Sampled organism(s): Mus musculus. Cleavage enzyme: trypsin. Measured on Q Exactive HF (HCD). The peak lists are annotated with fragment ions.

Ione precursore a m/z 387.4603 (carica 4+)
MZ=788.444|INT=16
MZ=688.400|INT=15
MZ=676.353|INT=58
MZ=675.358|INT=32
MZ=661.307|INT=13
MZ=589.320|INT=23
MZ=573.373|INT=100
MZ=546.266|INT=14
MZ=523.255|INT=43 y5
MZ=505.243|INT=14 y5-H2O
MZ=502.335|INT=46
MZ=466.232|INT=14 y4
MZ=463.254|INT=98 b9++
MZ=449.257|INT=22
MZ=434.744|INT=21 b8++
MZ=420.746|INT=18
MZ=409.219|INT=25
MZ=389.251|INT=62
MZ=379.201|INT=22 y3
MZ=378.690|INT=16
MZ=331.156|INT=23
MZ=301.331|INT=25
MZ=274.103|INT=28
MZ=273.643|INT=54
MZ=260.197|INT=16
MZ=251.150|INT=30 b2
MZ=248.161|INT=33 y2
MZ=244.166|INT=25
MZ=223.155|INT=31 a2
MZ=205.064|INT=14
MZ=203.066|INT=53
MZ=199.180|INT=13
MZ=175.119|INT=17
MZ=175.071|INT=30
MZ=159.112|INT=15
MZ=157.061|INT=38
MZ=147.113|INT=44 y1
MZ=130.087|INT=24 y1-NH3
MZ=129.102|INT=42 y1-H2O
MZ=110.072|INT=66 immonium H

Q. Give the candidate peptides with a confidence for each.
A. HLYLRGGAGVGSMTK - 99%
Further peaks fit a co-eluting peptide: SDALTLR, 2+, precursor 388.22. Ions: y1 175.119, b2 203.066, b3 274.103, y3 389.251, y4 502.335, y5 573.373, y6 688.400